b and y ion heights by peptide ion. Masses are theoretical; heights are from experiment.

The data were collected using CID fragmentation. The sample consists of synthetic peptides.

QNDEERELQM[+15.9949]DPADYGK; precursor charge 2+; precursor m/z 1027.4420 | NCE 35
358.1357:0.01 [b3]
367.1976:0.21 [y3]
456.6920:0.01 [y8++]
482.2245:0.03 [y4]
487.1783:0.01 [b4]
553.2617:0.02 [y5]
616.2209:0.01 [b5]
645.2750:0.01 [b10++]
650.3144:1.00 [y6]
702.7885:0.01 [b11++]
719.8352:0.01 [y12++]
751.3148:0.01 [b12++]
765.3414:0.03 [y7]
772.3220:0.01 [b6]
784.3565:0.04 [y13++]
786.8334:0.01 [b13++]
844.3469:0.01 [b14++]
848.8778:0.08 [y14++]
901.3646:0.01 [b7]
906.3912:0.01 [y15++]
912.3768:0.04 [y8]
925.8785:0.01 [b15++]
954.3892:0.05 [b16++]
963.4127:0.12 [y16++]
1014.4487:0.02 [b8]
1040.4353:0.01 [y9]
1142.5072:0.05 [b9]
1153.5194:0.01 [y10]
1282.5620:0.01 [y11]
1289.5426:0.03 [b10]
1404.5696:0.40 [b11]
1438.6631:0.03 [y12]
1501.6223:0.01 [b12]
1567.7057:0.01 [y13]
1572.6594:0.01 [b13]
1687.6864:0.09 [b14]
1696.7483:0.01 [y14]
1811.7753:0.01 [y15]
1850.7498:0.01 [b15]
1907.7712:0.01 [b16]

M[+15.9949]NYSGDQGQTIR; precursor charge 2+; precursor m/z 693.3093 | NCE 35
262.0856:0.15 [b2]
288.2030:0.07 [y2]
351.6983:0.01 [y6++]
389.2507:0.30 [y3]
409.2118:0.01 [y7++]
425.1489:0.46 [b3]
437.7225:0.01 [y8++]
481.2385:0.01 [y9++]
512.1810:0.13 [b4]
517.3093:0.06 [y4]
562.7702:0.05 [y10++]
569.2025:0.03 [b5]
574.3307:0.34 [y5]
619.7916:0.01 [y11++]
684.2294:0.91 [b6]
702.3893:0.26 [y6]
812.2880:0.09 [b7]
817.4163:0.13 [y7]
869.3094:0.03 [b8]
874.4377:0.45 [y8]
961.4697:1.00 [y9]
997.3680:0.11 [b9]
1098.4156:0.03 [b10]
1124.5331:0.32 [y10]
1211.4998:0.10 [b11]
1238.5760:0.02 [y11]

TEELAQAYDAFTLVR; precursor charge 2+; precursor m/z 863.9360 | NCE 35
274.1874:0.06 [y2]
360.1401:0.08 [b3]
387.2714:0.09 [y3]
411.2294:0.01 [y7++]
473.2242:0.09 [b4]
488.3191:0.31 [y4]
492.7611:0.01 [y8++]
528.2797:0.01 [y9++]
544.2613:0.16 [b5]
592.3090:0.01 [y10++]
627.8275:0.02 [y11++]
635.3875:0.25 [y5]
672.3199:0.17 [b6]
684.3695:0.02 [y12++]
706.4246:0.18 [y6]
743.3570:0.35 [b7]
748.8908:0.15 [y13++]
813.4121:0.01 [y14++]
821.4516:0.50 [y7]
906.4203:0.16 [b8]
984.5149:1.00 [y8]
1021.4473:0.09 [b9]
1055.5520:0.81 [y9]
1092.4844:0.14 [b10]
1183.6106:0.67 [y10]
1239.5529:0.21 [b11]
1254.6477:0.40 [y11]
1340.6005:0.10 [b12]
1367.7318:0.08 [y12]
1453.6846:0.09 [b13]
1496.7744:0.02 [y13]
1552.7529:0.09 [b14]

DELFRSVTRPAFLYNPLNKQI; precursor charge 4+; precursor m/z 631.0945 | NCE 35
194.6314:0.01 [y3++]
245.0768:0.02 [b2]
251.6528:0.01 [y4++]
260.1605:0.01 [y2]
308.1949:0.01 [y5++]
374.6848:0.01 [b6++]
388.2554:0.04 [y3]
401.2156:0.01 [b10+++]
424.8947:0.01 [b11+++]
474.7429:0.02 [b8++]
495.2744:0.02 [y8++]
502.2984:0.21 [y4]
551.8164:0.02 [y9++]
552.7935:0.04 [b9++]
565.9666:0.14 [b14+++]
592.0052:0.02 [y15+++]
615.3824:0.10 [y5]
625.3506:0.01 [y10++]
636.8384:0.17 [b11++]
661.3304:0.01 [b5]
673.0496:0.01 [y17+++]
674.0266:0.02 [b17+++]
709.3956:0.01 [y12++]
710.3726:0.16 [b12++]
712.4352:0.52 [y6]
748.3624:0.01 [b6]
754.7392:0.07 [b19+++]
759.7671:0.03 [y19+++]
766.9146:0.76 [b13++]
787.4461:0.02 [y13++]
802.7812:0.01 [y20+++]
826.4781:0.06 [y7]
848.4463:1.00 [b14++]
887.5042:0.01 [y15++]
931.0201:0.01 [y16++]
948.4785:0.01 [b8]
989.5414:0.01 [y8]
1010.5362:0.06 [b17++]
1067.5576:0.10 [b18++]
1082.6050:0.01 [y18++]
1102.6255:0.01 [y9]
1104.5796:0.01 [b9]
1131.6051:0.28 [b19++]
1139.1470:0.01 [y19++]
1195.6344:0.01 [b20++]
1203.6682:0.01 [y20++]
1272.6696:0.01 [b11]

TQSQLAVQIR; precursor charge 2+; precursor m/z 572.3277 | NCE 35
175.1190:0.06 [y1]
230.1135:0.30 [b2]
288.2030:0.15 [y2]
317.1456:0.05 [b3]
414.2585:0.01 [y7++]
416.2616:0.49 [y3]
445.2041:0.08 [b4]
457.7745:0.03 [y8++]
515.3300:0.39 [y4]
521.8038:0.03 [y9++]
558.2882:0.20 [b5]
586.3671:0.50 [y5]
629.3253:0.15 [b6]
699.4512:0.28 [y6]
728.3937:0.21 [b7]
827.5098:0.16 [y7]
856.4523:0.08 [b8]
914.5418:1.00 [y8]
969.5364:0.15 [b9]
1042.6003:0.01 [y9]

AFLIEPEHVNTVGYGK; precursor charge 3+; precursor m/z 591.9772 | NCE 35
219.1128:0.13 [b2]
262.1474:0.01 [y5++]
332.1969:0.14 [b3]
367.1976:0.01 [y3]
419.2269:0.01 [y8++]
424.2191:0.01 [y4]
445.2809:0.09 [b4]
469.2425:0.01 [b8++]
487.7563:0.01 [y9++]
523.2875:0.01 [y5]
574.3235:0.06 [b5]
600.8040:0.15 [y11++]
624.3351:0.01 [y6]
626.3220:0.01 [b11++]
665.3253:0.42 [y12++]
704.3670:0.01 [b13++]
721.8674:0.78 [y13++]
738.3781:0.01 [y7]
778.4094:1.00 [y14++]
800.4189:0.01 [b7]
814.4094:0.01 [b15++]
837.4465:0.01 [y8]
851.9436:0.01 [y15++]
937.4778:0.01 [b8]
974.5054:0.01 [y9]
1036.5463:0.01 [b9]
1200.6007:0.01 [y11]
1329.6433:0.01 [y12]

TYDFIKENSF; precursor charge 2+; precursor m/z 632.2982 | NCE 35
253.1183:0.12 [y2]
265.1183:0.34 [b2]
367.1612:0.02 [y3]
369.1951:0.01 [y6++]
380.1452:0.33 [b3]
449.2213:0.01 [b7++]
496.2038:0.04 [y4]
500.2427:0.05 [y8++]
506.2427:0.01 [b8++]
527.2136:0.26 [b4]
549.7587:0.25 [b9++]
581.7744:0.01 [y9++]
624.2988:0.72 [y5]
640.2977:0.13 [b5]
737.3828:0.34 [y6]
768.3926:0.03 [b6]
884.4512:0.35 [y7]
897.4352:0.06 [b7]
999.4782:1.00 [y8]
1011.4782:0.17 [b8]
1098.5103:0.19 [b9]
1162.5415:0.01 [y9]

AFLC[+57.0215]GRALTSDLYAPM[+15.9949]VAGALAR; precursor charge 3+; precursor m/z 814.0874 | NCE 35
246.1561:0.01 [y2]
329.2057:0.01 [y7++]
332.1969:0.01 [b3]
359.2401:0.03 [y3]
402.7234:0.01 [y8++]
430.2773:0.02 [y4]
445.2393:0.01 [b8++]
451.2498:0.47 [y9++]
486.7684:0.10 [y10++]
487.2987:0.24 [y5]
495.7631:0.01 [b9++]
549.2490:0.01 [b5]
558.3358:0.12 [y6]
568.3000:0.05 [y11++]
596.7926:0.12 [b11++]
624.8421:0.02 [y12++]
653.3347:0.19 [b12++]
657.4042:0.09 [y7]
682.3556:0.01 [y13++]
705.3501:0.05 [b6]
725.8716:0.13 [y14++]
734.8663:0.37 [b13++]
770.3848:0.72 [b14++]
776.3872:0.05 [b7]
776.3954:0.05 [y15++]
804.4396:0.04 [y8]
868.4560:0.01 [y17++]
889.4713:0.05 [b8]
892.4290:0.02 [b16++]
901.4924:1.00 [y9]
941.9631:0.07 [b17++]
946.5065:0.01 [y18++]
972.5295:0.31 [y10]
977.4817:0.16 [b18++]
990.5189:0.02 [b9]
1005.9924:0.04 [b19++]
1041.5110:0.10 [b20++]
1055.0326:0.01 [y20++]
1077.5510:0.01 [b10]
1098.0530:0.10 [b21++]
1133.5715:0.04 [b22++]
1135.5929:0.17 [y11]
1192.5779:0.03 [b11]
1248.6769:0.01 [y12]
1305.6620:0.06 [b12]
1363.7039:0.01 [y13]
1450.7358:0.01 [y14]
1468.7253:0.06 [b13]
1539.7625:0.13 [b14]
1551.7836:0.01 [y15]

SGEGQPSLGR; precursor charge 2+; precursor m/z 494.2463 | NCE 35
145.0608:0.01 [b2]
175.1190:0.01 [y1]
232.1404:0.05 [y2]
265.1583:0.01 [y5++]
274.1034:0.07 [b3]
329.1876:0.01 [y6++]
331.1248:0.03 [b4]
345.2245:0.02 [y3]
357.6983:0.01 [y7++]
422.2196:0.03 [y8++]
432.2565:0.02 [y4]
450.7303:0.01 [y9++]
459.1834:0.34 [b5]
529.3093:1.00 [y5]
556.2361:0.01 [b6]
643.2682:0.01 [b7]
657.3679:0.05 [y6]
714.3893:0.15 [y7]
756.3522:0.03 [b8]
813.3737:0.01 [b9]
843.4319:0.01 [y8]
900.4534:0.01 [y9]

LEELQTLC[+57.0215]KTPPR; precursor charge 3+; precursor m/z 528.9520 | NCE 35
175.1190:0.01 [y1]
185.1159:0.01 [y3++]
235.6397:0.01 [y4++]
243.1339:0.12 [b2]
272.1717:0.01 [y2]
299.6872:0.01 [y5++]
369.2245:0.07 [y3]
372.1765:0.03 [b3]
379.7025:0.02 [y6++]
436.2446:0.02 [y7++]
470.2722:0.02 [y4]
485.2606:0.02 [b4]
486.7684:0.04 [y8++]
550.7977:0.05 [y9++]
558.2919:0.01 [b9++]
598.3671:0.01 [y5]
607.3397:0.15 [y10++]
608.8157:0.04 [b10++]
613.3192:0.01 [b5]
657.3421:0.01 [b11++]
671.8610:1.00 [y11++]
714.3668:0.01 [b6]
736.3823:0.16 [y12++]
758.3978:0.01 [y6]
827.4509:0.01 [b7]
871.4818:0.01 [y7]
972.5295:0.01 [y8]
987.4816:0.01 [b8]
1100.5881:0.01 [y9]
1115.5765:0.01 [b9]
1216.6241:0.01 [b10]

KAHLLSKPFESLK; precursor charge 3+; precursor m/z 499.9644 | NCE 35
147.1128:0.05 [y1]
169.1028:0.02 [b3++]
174.1181:0.01 [y3++]
200.1394:0.07 [b2]
260.1969:0.02 [y2]
282.1868:0.05 [b5++]
312.1736:0.05 [y5++]
325.7029:0.04 [b6++]
337.1983:0.05 [b3]
347.2289:0.10 [y3]
360.7000:0.85 [y6++]
389.7503:0.30 [b7++]
424.7475:0.08 [y7++]
438.2767:0.06 [b8++]
450.2823:0.11 [b4]
468.2635:0.21 [y8++]
476.2715:0.11 [y4]
511.8109:0.01 [b9++]
524.8055:0.13 [y9++]
563.3664:0.45 [b5]
576.3322:0.12 [b10++]
581.3475:0.20 [y10++]
619.8482:0.12 [b11++]
623.3399:0.15 [y5]
650.3984:0.68 [b6]
676.3903:0.30 [b12++]
685.3956:1.00 [y12++]
720.3926:0.83 [y6]
778.4934:0.20 [b7]
848.4876:0.02 [y7]
935.5197:0.05 [y8]
1022.6146:0.01 [b9]
1048.6038:0.03 [y9]
1161.6877:0.01 [y10]